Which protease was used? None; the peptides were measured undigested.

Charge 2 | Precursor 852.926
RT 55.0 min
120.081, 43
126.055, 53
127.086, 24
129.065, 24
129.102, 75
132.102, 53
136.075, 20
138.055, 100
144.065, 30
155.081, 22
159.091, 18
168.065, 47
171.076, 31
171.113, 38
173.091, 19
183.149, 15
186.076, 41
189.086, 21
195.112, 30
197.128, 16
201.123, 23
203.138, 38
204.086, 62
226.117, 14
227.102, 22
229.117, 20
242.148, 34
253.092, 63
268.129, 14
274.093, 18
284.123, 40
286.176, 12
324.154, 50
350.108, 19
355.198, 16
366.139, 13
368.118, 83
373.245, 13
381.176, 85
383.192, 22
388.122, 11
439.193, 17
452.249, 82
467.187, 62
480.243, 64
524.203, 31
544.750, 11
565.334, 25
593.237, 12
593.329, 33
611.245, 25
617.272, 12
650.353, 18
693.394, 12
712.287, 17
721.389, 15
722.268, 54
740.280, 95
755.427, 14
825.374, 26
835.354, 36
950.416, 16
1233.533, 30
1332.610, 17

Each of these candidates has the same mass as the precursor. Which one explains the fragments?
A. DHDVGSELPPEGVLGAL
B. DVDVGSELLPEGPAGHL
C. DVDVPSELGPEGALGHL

Which one? A, DHDVGSELPPEGVLGAL.

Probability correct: 99%
Fragment ions: 132.102 -> y1, 203.138 -> y2, 242.148 -> y3-H2O, 253.092 -> b2, 284.123 -> internal PEG, 324.154 -> internal PPE, 350.108 -> b3-H2O, 368.118 -> b3, 373.245 -> y4, 381.176 -> internal PPEG, 383.192 -> internal PEGV, 439.193 -> a4, 467.187 -> b4, 480.243 -> internal PPEGV, 524.203 -> b5, 593.237 -> b6-H2O, 593.329 -> internal PPEGVL, 611.245 -> b6, 617.272 -> b12++, 712.287 -> a7, 722.268 -> b7-H2O, 740.280 -> b7, 755.427 -> y8, 835.354 -> b8-H2O, 950.416 -> b9, 1233.533 -> b12, 1332.610 -> b13